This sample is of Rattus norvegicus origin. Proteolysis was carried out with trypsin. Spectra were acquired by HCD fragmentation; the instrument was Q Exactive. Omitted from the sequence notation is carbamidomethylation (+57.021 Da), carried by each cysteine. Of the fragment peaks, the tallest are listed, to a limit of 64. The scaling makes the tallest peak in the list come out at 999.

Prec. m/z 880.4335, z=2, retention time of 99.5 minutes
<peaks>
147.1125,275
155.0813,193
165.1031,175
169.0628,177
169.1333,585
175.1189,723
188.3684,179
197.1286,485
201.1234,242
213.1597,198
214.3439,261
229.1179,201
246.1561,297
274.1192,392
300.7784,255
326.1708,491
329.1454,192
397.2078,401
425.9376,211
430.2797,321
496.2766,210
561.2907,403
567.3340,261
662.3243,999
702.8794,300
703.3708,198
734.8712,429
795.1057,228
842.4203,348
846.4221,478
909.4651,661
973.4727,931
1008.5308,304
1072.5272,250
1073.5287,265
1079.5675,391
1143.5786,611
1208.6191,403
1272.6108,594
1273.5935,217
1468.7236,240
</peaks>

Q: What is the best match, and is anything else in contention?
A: {"GSFPVEAVMM[Oxidation]QHAIAR": "probable, 95%", "GSFPVEAVM[Oxidation]MQHAIAR": "outside chance, 5%"}
Positional isomers that this scan does not fully resolve.

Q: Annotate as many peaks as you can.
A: 973.4727: y8, 175.1189: y1, 909.4651: y8-64, 1143.5786: y10, 1272.6108: y11, 326.1708: int PVE, 734.8712: y13^2, 1208.6191: y11-64, 397.2078: int PVEA, 274.1192: b3-18, 1079.5675: y10-64, 842.4203: y7, 430.2797: y4, 1008.5308: y9-64, 246.1561: y2, 1073.5287: y9 isotope, 567.3340: y5, 1072.5272: y9, 1468.7236: y13, 496.2766: int PVEAV

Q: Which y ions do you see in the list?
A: y1, y2, y4, y5, y7, y8, y9, y10, y11 and y13.

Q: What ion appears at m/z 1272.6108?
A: Peak m/z 1272.6108 -> y11: the last 11 residues (EAVMMQHAIAR), charge 1+.

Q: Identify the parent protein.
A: Pyruvate kinase PKLR (Pklr, P12928), residues 411 to 426.